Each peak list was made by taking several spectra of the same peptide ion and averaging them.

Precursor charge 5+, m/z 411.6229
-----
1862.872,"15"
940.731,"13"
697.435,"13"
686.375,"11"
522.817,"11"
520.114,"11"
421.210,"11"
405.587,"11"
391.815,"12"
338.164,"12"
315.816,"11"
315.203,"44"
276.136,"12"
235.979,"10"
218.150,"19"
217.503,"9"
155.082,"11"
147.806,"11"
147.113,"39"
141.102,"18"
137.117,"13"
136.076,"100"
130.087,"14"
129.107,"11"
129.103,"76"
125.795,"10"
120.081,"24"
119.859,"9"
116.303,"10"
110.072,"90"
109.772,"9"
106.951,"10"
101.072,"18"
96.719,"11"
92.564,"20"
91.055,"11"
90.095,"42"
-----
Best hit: KIKAAQYVASHPGEVC[Carbamidomethyl]PAK
Assignment confidence: 60%
Lower-ranked matches: something else (confidence 40%)
Identified fragments: 101.072 = Q immonium; 110.072 = H immonium; 129.103 = y1-H2O; 130.087 = y1-NH3; 136.076 = Y immonium; 147.113 = y1; 218.150 = y2; 315.203 = y3; 421.210 = int(YVAS)

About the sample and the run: The sample analysed here came from Escherichia coli. Precursor fragmentation: HCD.